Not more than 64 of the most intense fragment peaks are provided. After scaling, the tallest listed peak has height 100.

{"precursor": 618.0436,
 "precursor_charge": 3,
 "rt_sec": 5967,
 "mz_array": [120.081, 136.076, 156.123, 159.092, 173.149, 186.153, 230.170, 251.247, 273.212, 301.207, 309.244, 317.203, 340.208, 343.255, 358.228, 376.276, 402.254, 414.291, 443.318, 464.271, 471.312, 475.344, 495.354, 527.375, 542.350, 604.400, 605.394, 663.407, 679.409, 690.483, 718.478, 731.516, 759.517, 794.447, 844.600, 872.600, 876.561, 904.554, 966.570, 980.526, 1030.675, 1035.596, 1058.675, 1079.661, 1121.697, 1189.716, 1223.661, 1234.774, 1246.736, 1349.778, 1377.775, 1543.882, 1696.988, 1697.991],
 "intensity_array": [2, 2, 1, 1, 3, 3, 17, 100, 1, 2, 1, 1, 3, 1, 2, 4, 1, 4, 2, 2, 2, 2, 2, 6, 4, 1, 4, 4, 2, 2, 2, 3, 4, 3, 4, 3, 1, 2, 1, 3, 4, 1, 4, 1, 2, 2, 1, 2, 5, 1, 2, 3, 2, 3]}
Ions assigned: 230.170 = whole tag, 1246.736 = b7, 844.600 = a4, 759.517 = b3, 376.276 = y1, 1058.675 = b5, 663.407 = y4, 1030.675 = a5, 980.526 = y6, 794.447 = y5, 872.600 = b4, 731.516 = a3, 1189.716 = b6, 475.344 = y2, 1377.775 = b8, 301.207 = b1, 159.092 = imm(W), 273.212 = a1, 1349.778 = a8, 402.254 = b2
Interpretation: [+229.1629]-ATK[+229.1629]IWMGMVK[+229.1629] [almost certain, 99%]
Precursor mass error: +0.4 ppm | Cleavages seen: 9 of 9 | From protein: Carnitine O-palmitoyltransferase 1, liver isoform (CPT1A, P50416) | Position in protein: 146-155 | Organism: Homo sapiens | Residues whose order the peaks leave open: none

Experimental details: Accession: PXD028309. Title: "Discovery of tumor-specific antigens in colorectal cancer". The biological material was derived from Homo sapiens. Proteins were digested with trypsin. Which instrument? Orbitrap Exploris 480.